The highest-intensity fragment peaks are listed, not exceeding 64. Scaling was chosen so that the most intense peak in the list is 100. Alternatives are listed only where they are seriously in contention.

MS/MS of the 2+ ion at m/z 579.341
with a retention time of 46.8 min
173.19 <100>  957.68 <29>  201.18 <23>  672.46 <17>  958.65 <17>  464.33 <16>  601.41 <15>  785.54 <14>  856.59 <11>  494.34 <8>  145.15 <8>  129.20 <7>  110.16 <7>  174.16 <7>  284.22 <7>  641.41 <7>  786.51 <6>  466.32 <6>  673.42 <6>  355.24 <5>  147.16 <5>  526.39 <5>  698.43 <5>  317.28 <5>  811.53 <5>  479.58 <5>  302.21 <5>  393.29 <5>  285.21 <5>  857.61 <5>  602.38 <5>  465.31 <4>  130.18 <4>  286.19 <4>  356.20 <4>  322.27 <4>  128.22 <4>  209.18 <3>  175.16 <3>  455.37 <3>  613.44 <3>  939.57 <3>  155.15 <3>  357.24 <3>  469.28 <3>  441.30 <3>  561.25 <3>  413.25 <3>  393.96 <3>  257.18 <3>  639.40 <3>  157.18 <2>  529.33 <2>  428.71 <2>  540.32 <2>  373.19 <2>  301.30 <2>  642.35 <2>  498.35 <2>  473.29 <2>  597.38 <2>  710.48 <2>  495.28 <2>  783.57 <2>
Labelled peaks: {"147.16": "y1", "317.28": "y3", "464.33": "y4", "601.41": "y5", "672.46": "y6", "785.54": "y7", "856.59": "y8", "957.68": "y9", "201.18": "b2", "302.21": "b3", "373.19": "b4", "129.20": "y1-H2O", "939.57": "y9-H2O", "284.22": "b3-H2O", "355.24": "b4-H2O", "173.19": "a2", "110.16": "immonium H", "465.31": "y4 13C", "602.38": "y5 13C", "673.42": "y6 13C", "786.51": "y7 13C", "857.61": "y8 13C", "958.65": "y9 13C"}
Likeliest peptide: TVTALAHFGLK
P(correct): 99%
Other contenders: none found
Monoisotopic mass: 1156.6604 Da | Bonds covered: 8 of 10 | Protein: RNA-editing substrate-binding complex 6 protein domain-containing protein (Tb05.26K5.120, Q57ZX7) | Protein positions: 375-385

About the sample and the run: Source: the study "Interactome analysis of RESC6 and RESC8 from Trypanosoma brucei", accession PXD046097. Species of origin: Trypanosoma brucei. Sample details: strain: procyclic form 29-13; material: mitochondrial extract; extract: streptavidin pulldown of biotinylated proteins; genotype: RESC6-TurboID, RESC14 RNAi. Cleavage enzyme: trypsin. Recorded with HCD fragmentation (instrument: Orbitrap Fusion Lumos). Fragment masses are of low resolution, good to about 0.5 m/z.